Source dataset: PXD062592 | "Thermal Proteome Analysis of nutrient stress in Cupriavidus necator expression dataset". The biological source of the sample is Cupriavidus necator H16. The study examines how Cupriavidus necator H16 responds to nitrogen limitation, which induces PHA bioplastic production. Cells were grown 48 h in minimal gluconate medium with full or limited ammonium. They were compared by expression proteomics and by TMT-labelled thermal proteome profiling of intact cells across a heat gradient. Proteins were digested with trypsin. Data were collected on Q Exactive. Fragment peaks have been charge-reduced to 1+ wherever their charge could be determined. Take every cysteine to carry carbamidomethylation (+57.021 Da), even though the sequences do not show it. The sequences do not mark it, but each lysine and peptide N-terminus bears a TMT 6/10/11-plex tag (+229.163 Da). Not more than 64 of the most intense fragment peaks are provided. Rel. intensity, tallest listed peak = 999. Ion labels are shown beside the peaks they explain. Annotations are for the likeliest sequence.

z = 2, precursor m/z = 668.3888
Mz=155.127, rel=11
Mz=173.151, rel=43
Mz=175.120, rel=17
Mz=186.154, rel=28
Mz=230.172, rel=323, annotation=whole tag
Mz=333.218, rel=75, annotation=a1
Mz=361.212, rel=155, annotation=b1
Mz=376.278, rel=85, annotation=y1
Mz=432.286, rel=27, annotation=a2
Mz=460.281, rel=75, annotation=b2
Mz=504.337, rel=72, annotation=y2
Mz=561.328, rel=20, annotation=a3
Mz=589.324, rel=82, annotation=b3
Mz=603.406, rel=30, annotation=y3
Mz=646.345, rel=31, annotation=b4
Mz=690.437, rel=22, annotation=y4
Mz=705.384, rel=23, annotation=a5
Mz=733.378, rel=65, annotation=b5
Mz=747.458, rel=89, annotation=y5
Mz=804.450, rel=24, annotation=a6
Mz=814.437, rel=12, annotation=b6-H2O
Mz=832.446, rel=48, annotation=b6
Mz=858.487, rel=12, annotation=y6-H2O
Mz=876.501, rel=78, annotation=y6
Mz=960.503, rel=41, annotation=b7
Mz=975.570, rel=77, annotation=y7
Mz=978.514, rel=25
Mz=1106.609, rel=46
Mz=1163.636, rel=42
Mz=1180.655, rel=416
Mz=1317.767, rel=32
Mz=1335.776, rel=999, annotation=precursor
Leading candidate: MVEGSVQK (confidence 99%)
Chemical formula: C52[13C]8H104N12[15N]2O17S | Theoretical neutral mass: 1334.7634 Da | Precursor error: -0.2 ppm | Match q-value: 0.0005 | Organism: Cupriavidus necator | Precursor neutral mass: 1334.763 Da | Order taken from the database: none